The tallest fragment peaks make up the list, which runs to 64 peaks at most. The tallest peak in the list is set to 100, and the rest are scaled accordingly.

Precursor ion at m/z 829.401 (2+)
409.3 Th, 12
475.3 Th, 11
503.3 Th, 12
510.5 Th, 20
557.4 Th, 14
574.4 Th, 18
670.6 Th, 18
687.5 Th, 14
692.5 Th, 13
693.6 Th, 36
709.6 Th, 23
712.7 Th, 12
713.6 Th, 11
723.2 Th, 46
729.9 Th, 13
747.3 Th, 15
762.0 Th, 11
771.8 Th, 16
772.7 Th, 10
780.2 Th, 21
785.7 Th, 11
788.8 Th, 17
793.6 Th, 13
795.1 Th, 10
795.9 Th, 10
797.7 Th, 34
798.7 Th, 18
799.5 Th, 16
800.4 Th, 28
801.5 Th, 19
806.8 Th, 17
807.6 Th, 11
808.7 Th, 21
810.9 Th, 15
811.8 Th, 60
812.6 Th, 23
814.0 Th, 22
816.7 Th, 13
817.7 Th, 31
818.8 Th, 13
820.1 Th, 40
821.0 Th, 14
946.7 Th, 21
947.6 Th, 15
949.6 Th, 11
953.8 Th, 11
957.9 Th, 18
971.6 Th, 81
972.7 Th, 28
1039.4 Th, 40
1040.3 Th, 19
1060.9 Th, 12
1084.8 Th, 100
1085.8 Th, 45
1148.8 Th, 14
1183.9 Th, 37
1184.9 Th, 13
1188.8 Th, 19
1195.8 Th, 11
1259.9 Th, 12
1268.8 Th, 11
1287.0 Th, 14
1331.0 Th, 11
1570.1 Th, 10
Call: VNNM(+15.99)VLFDQATFDK
Match confidence: near certain, 99%
Theoretical neutral mass: 1656.7818 Da | Cleavages seen: 8 of 13 | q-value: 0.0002 | From protein: 40S ribosomal protein S25 (SELMODRAFT_172404, D8RLJ6) | Location: 37-50 | Organism: Selaginella moellendorffii | Stretches of unproven order: N3-M4, F7-D8, Q9-A10, F12-K14
What each peak is:
- 409.3: y(3)
- 475.3: b(4)
- 510.5: y(4)
- 557.4: b(5)-NH3
- 574.4: b(5)
- 687.5: b(6)
- 692.5: y(6)-NH3
- 709.6: y(6)
- 723.2: y(12)^2
- 780.2: y(13)^2
- 820.1: precursor-H2O^2
- 949.6: b(8)
- 971.6: y(8)
- 972.7: y(8) iso1
- 1084.8: y(9)
- 1085.8: y(9) iso1
- 1148.8: b(10)
- 1183.9: y(10)
- 1184.9: y(10) iso1

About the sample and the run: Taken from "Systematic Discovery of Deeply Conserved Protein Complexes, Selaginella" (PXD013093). The biological material was derived from Selaginella moellendorffii. Sample conditions: run type: fraction series; material: green tissue; extract: native protein extract, size exclusion chromatography; fraction: SEC fraction 04. The digestion used trypsin. The mass spectrometer was Orbitrap Fusion Lumos. Low-resolution MS/MS; allow 0.5 m/z on fragment masses.